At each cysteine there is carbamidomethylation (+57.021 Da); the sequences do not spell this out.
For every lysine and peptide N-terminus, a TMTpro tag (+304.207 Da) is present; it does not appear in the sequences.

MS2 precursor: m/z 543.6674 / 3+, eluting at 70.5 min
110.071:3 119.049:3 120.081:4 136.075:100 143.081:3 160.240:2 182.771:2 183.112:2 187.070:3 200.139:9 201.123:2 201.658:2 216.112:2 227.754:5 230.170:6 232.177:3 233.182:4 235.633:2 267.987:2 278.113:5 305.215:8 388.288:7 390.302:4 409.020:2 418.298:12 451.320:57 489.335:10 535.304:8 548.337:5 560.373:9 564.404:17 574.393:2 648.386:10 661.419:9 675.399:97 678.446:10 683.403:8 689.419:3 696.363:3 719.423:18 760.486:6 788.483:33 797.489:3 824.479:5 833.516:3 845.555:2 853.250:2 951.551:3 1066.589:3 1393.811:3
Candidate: LAADLYNIK
Confidence: 0.99
Modifications: only the fixed ones; Matched intensity: 74%; Protein: Arf-GAP with SH3 domain, ANK repeat and PH domain-containing protein 1 (ASAP1, Q9ULH1); Position in protein: 268-276; Organism: Homo sapiens; Residues the ladder does not order: none
Explained peaks:
136.075 immonium Y
143.081 int AA
187.070 int AD
278.113 int YN
305.215 cleaved tag
390.302 a1
418.298 b1
451.320 y1
489.335 b2
560.373 b3
564.404 y2
661.419 y3-NH3
675.399 b4
678.446 y3
760.486 a5
788.483 b5
824.479 y4-NH3
951.551 b6

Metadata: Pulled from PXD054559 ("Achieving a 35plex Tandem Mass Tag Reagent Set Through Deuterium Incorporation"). The biological material was derived from Homo sapiens. Sample conditions: material: cells. Proteolysis was carried out with trypsin. Acquired with HCD fragmentation.